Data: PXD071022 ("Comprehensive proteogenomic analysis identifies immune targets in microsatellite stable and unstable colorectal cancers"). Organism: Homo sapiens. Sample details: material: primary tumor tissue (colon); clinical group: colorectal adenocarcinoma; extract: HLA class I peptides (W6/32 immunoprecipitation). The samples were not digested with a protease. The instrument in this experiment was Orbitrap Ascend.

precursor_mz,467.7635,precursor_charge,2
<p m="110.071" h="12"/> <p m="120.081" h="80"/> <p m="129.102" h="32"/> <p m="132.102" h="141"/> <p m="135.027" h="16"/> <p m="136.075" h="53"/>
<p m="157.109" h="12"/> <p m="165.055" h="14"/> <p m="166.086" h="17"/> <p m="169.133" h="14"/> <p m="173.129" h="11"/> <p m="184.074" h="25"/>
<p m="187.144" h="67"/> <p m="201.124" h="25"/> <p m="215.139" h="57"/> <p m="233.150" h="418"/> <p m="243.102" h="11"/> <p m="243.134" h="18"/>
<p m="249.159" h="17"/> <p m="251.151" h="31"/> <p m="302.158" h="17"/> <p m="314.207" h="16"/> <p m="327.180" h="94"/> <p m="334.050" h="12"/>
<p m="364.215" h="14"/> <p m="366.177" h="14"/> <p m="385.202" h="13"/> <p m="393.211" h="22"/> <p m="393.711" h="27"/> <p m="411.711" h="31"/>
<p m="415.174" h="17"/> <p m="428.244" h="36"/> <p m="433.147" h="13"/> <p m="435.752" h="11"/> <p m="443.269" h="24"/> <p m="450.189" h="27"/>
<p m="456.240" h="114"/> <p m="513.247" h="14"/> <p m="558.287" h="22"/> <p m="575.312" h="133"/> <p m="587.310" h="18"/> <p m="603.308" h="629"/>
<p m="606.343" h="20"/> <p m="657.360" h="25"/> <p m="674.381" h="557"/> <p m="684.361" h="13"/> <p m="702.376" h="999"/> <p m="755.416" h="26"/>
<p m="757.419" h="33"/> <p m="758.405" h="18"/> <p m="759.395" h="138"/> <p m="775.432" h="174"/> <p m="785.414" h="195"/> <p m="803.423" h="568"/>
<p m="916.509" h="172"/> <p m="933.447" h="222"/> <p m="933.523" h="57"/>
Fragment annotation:
| m/z | ion |
|---|---|
| 132.102 | y1 |
| 233.150 | y2 |
| 385.202 | b3 |
| 456.240 | b4 |
| 603.308 | b5 |
| 302.158 | b5^2+ |
| 702.376 | b6 |
| 803.423 | b7 |
| 215.139 | y2-H2O |
| 314.207 | y3-H2O |
| 684.361 | b6-H2O |
| 785.414 | b7-H2O |
| 393.211 | b7-H2O^2+ |
| 428.244 | a4 |
| 575.312 | a5 |
| 674.381 | a6 |
| 775.432 | a7 |
| 173.129 | internal-VT-CO |
| 201.124 | internal-VT |
| 120.081 | F immonium |
Candidate: RPMAFVTL
P(correct): 98%
Modifications: none
Chemical formula: C43H71N11O10S
Calculated monoisotopic mass: 933.5106 Da
Precursor error: +2.0 ppm
Explained intensity: 75%
Backbone bonds with an ion: 5 of 7
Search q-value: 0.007
Source protein: Trafficking protein particle complex subunit 11 (TRAPPC11, Q7Z392)
Neutral mass: 933.512 Da
Order not shown by the fragments: R1-M3